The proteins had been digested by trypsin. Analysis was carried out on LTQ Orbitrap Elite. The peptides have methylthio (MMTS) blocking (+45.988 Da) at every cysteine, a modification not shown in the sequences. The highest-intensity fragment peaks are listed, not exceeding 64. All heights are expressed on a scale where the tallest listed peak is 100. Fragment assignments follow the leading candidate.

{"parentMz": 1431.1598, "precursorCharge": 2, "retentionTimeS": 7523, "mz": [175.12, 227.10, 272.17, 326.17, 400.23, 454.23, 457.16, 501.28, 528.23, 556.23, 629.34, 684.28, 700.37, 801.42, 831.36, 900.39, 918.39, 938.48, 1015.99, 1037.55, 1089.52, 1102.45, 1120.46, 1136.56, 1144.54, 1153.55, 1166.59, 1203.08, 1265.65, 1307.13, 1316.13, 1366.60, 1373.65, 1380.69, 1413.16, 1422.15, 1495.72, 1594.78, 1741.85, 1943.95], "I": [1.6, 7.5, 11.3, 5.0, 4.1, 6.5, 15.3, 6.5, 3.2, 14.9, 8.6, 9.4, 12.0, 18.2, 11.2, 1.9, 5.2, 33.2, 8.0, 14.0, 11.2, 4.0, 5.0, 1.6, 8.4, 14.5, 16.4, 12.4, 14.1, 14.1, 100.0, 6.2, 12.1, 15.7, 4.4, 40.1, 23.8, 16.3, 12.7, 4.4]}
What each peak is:
  175.12 y1
  227.10 internal-PE
  272.17 y2
  326.17 internal-PEV
  400.23 y3
  454.23 internal-PEVQ
  457.16 b4
  501.28 y4
  528.23 a5
  556.23 b5
  629.34 y5
  684.28 b6
  700.37 y6
  801.42 y7
  831.36 b7
  918.39 b8
  938.48 y8
  1015.99 y17++
  1037.55 y9
  1089.52 y18++
  1102.45 b9-H2O
  1120.46 b9
  1144.54 y19-H2O++
  1153.55 y19++
  1166.59 y10
  1203.08 y20++
  1265.65 y11
  1307.13 y22-H2O++
  1316.13 y22++
  1366.60 b11
  1373.65 y23++
  1380.69 y12
  1422.15 p-H2O++
  1495.72 y13
  1594.78 y14
  1741.85 y15
Best match: DDPEVQFSW[+15.9949]FVDDVEVHTAQTQPR - 90%
Mods: oxidation on W9; Calculated monoisotopic mass: 2860.2940 Da; Error: +3.9 ppm; Backbone bonds with an ion: 22 of 23; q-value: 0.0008; Measured neutral mass: 2860.305 Da